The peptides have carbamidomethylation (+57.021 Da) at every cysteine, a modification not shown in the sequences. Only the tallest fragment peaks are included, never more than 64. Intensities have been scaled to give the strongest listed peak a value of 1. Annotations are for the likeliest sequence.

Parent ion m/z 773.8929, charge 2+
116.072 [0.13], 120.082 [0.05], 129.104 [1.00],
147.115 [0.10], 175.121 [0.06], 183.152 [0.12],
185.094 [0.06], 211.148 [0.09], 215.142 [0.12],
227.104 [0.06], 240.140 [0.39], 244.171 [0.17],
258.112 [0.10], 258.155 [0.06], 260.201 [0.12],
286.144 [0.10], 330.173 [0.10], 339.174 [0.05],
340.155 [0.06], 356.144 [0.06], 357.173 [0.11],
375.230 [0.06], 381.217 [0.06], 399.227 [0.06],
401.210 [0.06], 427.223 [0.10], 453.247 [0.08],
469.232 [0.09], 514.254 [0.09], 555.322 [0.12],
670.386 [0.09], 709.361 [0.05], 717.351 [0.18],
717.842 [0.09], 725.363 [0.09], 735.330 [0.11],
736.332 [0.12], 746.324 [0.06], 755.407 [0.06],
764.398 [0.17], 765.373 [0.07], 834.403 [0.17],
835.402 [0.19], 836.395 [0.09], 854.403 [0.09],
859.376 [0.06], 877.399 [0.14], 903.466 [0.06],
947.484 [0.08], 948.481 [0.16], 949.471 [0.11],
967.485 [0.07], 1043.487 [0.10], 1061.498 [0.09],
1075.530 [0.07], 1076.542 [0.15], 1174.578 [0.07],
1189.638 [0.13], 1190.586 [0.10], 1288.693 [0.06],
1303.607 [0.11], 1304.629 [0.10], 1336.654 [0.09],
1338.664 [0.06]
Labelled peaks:
116.072	y1 +P
244.171	y2 +K
670.386	y6
717.351	y13(2+)
211.148	b2 +LP
877.399	b8
1174.578	b11 +PSI
1303.607	b12 +E
555.322	y5-H2O
183.152	a2
765.373	p-NH3(2+)
120.082	imm(F)
Top hit: LPSGCFNTPSIEKP (85%)
Mods: only the fixed ones | Matched intensity: 19% | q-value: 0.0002 | Protein match: Laminin subunit gamma-1 (LAMC1, P11047) | Taxon: Homo sapiens | Order not fixed by the main ion series: S3-T8, P9-I11

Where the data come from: Sample species: Homo sapiens. Human proximal tubular HK-2 cells were exposed to sodium oxalate (with sodium selenite also studied) to investigate oxalate-induced injury and ferroptosis by label-free proteomics. These runs hold untreated HK-2 cells and sodium oxalate-treated cells, three replicates each. The proteins were cleaved with trypsin. Spectra from Q Exactive, fragmentation method HCD.